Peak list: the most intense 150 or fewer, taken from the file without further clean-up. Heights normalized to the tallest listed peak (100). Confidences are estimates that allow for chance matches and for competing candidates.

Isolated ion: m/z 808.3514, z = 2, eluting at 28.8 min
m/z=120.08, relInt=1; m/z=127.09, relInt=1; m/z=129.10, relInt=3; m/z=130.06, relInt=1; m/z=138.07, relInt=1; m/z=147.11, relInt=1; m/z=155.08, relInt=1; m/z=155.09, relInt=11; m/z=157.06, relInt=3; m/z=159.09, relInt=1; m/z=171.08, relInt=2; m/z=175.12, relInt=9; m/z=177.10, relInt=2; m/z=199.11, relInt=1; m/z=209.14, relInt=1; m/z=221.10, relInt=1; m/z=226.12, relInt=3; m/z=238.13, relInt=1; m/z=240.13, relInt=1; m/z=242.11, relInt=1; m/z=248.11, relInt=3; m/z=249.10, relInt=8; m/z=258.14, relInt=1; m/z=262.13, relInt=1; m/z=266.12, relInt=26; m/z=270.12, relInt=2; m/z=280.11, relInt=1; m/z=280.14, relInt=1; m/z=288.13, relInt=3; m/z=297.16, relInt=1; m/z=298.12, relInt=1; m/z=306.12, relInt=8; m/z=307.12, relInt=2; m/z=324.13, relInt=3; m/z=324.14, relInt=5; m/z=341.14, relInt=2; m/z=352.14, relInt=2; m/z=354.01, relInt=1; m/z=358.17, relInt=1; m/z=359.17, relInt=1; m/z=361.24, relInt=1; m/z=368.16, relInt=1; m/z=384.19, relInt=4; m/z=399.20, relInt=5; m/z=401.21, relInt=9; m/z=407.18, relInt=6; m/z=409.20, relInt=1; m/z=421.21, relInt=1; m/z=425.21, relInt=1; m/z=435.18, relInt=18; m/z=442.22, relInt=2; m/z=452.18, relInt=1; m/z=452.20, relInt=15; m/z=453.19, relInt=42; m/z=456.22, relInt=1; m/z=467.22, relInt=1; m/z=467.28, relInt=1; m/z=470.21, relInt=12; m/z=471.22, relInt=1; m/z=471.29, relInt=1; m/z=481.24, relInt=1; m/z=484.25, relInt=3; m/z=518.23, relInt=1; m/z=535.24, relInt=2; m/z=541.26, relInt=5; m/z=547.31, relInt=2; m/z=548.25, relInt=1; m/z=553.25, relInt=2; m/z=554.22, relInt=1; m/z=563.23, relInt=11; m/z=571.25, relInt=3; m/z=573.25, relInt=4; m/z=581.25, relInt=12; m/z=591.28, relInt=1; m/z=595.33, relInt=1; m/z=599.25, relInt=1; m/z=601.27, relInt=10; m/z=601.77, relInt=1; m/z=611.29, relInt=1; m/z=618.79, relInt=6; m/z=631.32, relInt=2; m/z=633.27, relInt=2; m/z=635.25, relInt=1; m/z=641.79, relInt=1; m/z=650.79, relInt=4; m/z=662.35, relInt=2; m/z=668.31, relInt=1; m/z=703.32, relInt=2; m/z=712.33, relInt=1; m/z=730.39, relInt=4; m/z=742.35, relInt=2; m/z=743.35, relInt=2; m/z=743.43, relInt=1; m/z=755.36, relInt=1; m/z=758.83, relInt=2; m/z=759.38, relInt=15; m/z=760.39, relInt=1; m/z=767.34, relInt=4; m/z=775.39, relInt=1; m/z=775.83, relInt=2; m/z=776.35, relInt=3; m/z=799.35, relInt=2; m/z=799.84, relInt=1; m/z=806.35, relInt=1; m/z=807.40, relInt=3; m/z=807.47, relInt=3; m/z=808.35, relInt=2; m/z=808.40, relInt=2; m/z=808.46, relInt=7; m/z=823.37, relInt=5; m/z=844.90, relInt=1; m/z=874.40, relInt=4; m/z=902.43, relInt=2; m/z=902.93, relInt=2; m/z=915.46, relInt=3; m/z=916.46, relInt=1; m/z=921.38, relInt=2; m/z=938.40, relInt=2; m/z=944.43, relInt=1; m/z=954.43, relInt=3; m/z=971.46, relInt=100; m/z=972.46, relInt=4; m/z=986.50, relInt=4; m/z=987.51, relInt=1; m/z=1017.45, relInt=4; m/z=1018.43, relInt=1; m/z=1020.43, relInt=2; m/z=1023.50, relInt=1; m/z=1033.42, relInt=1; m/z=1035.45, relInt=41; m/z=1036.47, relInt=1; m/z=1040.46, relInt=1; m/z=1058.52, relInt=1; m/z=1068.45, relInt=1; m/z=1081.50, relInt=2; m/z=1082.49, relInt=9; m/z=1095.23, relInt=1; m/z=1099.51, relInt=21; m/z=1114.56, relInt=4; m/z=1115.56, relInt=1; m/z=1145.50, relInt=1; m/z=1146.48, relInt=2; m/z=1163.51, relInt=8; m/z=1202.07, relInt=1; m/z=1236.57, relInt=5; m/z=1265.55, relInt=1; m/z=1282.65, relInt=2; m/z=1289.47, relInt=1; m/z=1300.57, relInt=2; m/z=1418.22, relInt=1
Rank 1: EWHQPDQFM[+15.9949]PER
Est. probability: 0.99
Modifications: oxidation on M9 | Elemental formula: C71H98N20O22S | Monoisotopic mass: 1614.6885 Da | Observed mass: 1614.688 Da | Stretches of unproven order: E1-W2, P10-E11
Fragment matches:
imm. F	120.08
imm. W	159.09
y1	175.12
a2	288.13
b2-H2O	298.12
int(QPD)	341.14
y3-NH3	384.19
y3	401.21
b3-H2O	435.18
int(WHQ)	452.20
b3	453.19
y4-CH4SO	484.25
y8++	518.23
y4	548.25
a4	553.25
b4-H2O	563.23
y9-H2O++	573.25
b4	581.25
b9-H2O++	599.25
y10-CH4SO++	618.79
y5-CH4SO	631.32
int(PDQFM[+15.9949])	635.25
y10-H2O++	641.79
y10++	650.79
y6-CH4SO	759.38
y6-CH4SO 13C	760.39
parent-CH4SO++	776.35
parent-H2O++	799.35
parent-NH3++	799.84
y6-NH3	806.35
parent++	808.35
y6	823.37
y7-CH4SO	874.40
b7	921.38
y7	938.40
y8-CH4SO	971.46
y8-CH4SO 13C	972.46
y8-H2O	1017.45
y8-NH3	1018.43
y8	1035.45
y8 13C	1036.47
a8	1040.46
b8	1068.45
y9-CH4SO	1099.51
y9-H2O	1145.50
y9-NH3	1146.48
y9	1163.51
y10-CH4SO	1236.57
y10	1300.57

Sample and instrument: Species sampled: Homo sapiens. Experimental condition: clinical group: histologically normal; time: fetal; material: testis; extract: basic reversed-phase peptide fractionation; method: basic reversed-phase fractionation, LTQ Orbitrap Elite; fraction: 25. Proteins were subjected to digestion with trypsin. How were the ions fragmented? By HCD.